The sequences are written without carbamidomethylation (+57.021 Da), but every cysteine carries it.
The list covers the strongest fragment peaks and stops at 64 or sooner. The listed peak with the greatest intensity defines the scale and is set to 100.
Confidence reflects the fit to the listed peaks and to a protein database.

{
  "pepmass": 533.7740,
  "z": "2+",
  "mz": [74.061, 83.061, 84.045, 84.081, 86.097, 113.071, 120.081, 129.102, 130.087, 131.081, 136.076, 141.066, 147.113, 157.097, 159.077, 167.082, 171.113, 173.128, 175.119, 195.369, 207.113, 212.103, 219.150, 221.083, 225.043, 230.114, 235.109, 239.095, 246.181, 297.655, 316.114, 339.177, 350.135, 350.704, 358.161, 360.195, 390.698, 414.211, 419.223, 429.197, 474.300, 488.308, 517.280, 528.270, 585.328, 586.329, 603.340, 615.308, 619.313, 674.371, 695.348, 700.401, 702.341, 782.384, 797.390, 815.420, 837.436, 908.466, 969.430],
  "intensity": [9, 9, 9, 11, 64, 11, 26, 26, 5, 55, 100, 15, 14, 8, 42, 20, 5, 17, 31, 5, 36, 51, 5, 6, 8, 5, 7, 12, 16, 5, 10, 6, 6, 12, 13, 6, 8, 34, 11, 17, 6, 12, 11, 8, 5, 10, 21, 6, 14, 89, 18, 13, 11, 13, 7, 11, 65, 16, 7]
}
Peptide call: ASAYADELVK
How sure: very high
PTMs: none; Mass error: -0.7 ppm
Assigned peaks: 84.045: imm E-H2O; 84.081: imm K-NH3; 86.097: imm L/I; 129.102: y1-H2O; 130.087: y1-NH3; 131.081: a2; 136.076: imm Y; 141.066: b2-H2O; 147.113: y1; 159.077: b2; 207.113: AY-CO internal; 212.103: b3-H2O; 230.114: b3; 235.109: AY internal; 246.181: y2; 316.114: ADE internal; 350.135: YAD internal; 358.161: DEL internal; 419.223: y7++; 429.197: ADEL internal; 488.308: y4; 585.328: y5-H2O; 603.340: y5; 674.371: y6; 837.436: y7; 908.466: y8

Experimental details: Derived from Arabidopsis thaliana. Sample conditions: material: seedlings; time: 14 days; extract: anti-GFP co-immunoprecipitate. Protein cleavage by trypsin. Measurements were performed with Q Exactive as the instrument. Note that fragments of known charge are reported as if singly charged.